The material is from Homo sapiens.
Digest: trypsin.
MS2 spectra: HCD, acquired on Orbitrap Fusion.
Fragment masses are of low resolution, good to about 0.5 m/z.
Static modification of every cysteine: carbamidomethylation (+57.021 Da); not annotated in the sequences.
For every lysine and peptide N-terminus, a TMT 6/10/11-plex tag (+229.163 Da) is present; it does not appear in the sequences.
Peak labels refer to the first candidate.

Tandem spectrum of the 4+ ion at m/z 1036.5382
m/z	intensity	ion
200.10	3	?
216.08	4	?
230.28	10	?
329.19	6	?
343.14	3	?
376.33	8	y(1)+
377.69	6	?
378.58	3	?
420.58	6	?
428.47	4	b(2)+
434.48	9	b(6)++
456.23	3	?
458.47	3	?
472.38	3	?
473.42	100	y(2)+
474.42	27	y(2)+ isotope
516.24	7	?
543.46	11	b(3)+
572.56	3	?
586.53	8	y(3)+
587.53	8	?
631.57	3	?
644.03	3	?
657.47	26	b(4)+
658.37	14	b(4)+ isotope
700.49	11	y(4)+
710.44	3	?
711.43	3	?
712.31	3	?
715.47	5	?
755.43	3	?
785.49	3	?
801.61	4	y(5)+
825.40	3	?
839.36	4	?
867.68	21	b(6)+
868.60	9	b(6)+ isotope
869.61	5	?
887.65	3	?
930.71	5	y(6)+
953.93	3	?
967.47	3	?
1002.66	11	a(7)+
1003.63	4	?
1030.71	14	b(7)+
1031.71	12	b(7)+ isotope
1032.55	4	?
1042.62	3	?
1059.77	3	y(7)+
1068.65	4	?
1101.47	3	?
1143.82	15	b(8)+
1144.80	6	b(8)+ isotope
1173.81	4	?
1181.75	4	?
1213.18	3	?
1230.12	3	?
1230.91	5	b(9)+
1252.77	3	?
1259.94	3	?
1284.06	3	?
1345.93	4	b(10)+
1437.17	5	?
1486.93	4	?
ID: VVDNPIYLSDM[Oxidation]GAALTGAESHELQDVLEETNIPK 98%
Modifications: oxidation on M11
Mass error: +2.5 ppm
Backbone bonds with an ion: 15 of 33
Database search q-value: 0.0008
Species: Homo sapiens
Precursor neutral mass: 4142.124 Da